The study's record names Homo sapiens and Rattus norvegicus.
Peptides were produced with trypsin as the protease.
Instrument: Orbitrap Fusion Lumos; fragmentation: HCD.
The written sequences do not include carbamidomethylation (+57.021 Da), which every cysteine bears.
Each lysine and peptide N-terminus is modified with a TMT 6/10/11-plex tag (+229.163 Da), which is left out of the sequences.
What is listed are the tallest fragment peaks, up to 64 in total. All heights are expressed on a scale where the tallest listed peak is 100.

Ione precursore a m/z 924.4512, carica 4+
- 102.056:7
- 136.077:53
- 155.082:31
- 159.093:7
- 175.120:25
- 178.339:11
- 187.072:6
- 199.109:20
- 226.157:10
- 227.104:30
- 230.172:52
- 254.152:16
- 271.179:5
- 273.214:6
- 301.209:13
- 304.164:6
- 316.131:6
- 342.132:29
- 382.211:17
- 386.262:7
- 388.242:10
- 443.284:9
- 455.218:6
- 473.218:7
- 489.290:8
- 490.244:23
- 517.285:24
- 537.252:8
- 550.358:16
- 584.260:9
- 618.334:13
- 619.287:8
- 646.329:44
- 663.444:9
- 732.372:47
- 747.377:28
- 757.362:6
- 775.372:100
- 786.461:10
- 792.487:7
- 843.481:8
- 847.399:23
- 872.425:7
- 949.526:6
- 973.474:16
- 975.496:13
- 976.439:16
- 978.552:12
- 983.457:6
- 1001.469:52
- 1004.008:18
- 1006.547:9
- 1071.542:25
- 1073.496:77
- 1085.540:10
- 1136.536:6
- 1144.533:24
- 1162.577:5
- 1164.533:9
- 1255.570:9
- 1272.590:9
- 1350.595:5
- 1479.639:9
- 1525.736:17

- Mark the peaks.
  102.056 → E immonium
136.077 → Y immonium
155.082 → int PG
159.093 → W immonium
175.120 → y_1
187.072 → int GE
199.109 → int EP-CO
227.104 → int EP
230.172 → tag ion
254.152 → int PGV
273.214 → a_1
301.209 → b_1
304.164 → y_2
316.131 → int EW
342.132 → int PED
382.211 → int PGVQ
388.242 → b_2
455.218 → int PEDL
473.218 → y_3-NH3
489.290 → a_3
490.244 → y_3
517.285 → b_3
537.252 → y_8^2
584.260 → int PEDLE
618.334 → a_4
619.287 → y_4
646.329 → b_4
732.372 → y_5
747.377 → a_5
757.362 → b_5-H2O
775.372 → b_5
847.399 → y_6
872.425 → b_6
973.474 → a_7
975.496 → b_13^2
976.439 → y_7
983.457 → b_7-H2O
1001.469 → b_7
1004.008 → b_14^2
1073.496 → y_8
1085.540 → b_15^2
1136.536 → a_8
1144.533 → y_9
1162.577 → b_17^2
1164.533 → b_8
1255.570 → y_10-NH3
1272.590 → y_10
1350.595 → b_10
1479.639 → b_11
1525.736 → y_13

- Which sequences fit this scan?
  ASEEEPEYGEEIKGYPGVQAPEDLEWER (confidence 99%)

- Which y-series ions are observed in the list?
  y1, y2, y3, y4, y5, y6, y7, y8, y9, y10 and y13.

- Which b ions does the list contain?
  b1, b2, b3, b4, b5, b6, b7, b8, b10, b11, b13, b14, b15 and b17.